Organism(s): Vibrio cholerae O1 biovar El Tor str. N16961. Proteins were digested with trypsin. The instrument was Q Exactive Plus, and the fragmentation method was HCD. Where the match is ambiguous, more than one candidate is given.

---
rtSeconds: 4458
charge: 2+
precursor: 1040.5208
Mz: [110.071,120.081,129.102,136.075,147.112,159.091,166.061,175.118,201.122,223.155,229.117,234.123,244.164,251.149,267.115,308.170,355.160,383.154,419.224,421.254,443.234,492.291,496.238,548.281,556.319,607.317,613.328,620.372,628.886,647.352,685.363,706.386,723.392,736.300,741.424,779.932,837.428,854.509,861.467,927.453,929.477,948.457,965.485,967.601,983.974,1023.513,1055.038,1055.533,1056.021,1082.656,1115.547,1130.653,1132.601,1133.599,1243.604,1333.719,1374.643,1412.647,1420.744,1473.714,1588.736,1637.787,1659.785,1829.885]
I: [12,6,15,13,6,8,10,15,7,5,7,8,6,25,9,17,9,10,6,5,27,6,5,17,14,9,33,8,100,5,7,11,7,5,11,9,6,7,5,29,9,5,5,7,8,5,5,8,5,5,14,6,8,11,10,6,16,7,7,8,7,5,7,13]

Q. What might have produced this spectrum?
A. IHGLADVMQGEMIELPGNR
Match confidence: confident, 99%

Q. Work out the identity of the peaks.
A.
* 110.071 = imm H
* 175.118 = y1
* 223.155 = a2
* 251.149 = b2
* 308.170 = b3
* 421.254 = b4
* 443.234 = y4
* 492.291 = b5
* 556.319 = y5
* 607.317 = b6
* 685.363 = y6
* 706.386 = b7
* 837.428 = b8
* 929.477 = y8
* 948.457 = b9-NH3
* 965.485 = b9
* 983.974 = y18²⁺
* 1115.547 = y10
* 1243.604 = y11
* 1374.643 = y12
* 1473.714 = y13
* 1588.736 = y14
* 1637.787 = b15
* 1659.785 = y15
* 1829.885 = y17

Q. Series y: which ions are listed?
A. y1, y4, y5, y6, y8, y10, y11, y12, y13, y14, y15, y17 and y18.

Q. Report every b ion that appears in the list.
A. b2, b3, b4, b5, b6, b7, b8, b9 and b15.

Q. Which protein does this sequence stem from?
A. ATP synthase subunit alpha (atpA, Q9KNH3), residues 41 to 59.

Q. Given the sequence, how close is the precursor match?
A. The calculated m/z comes out at 1040.5193, for an error of +1.4 ppm.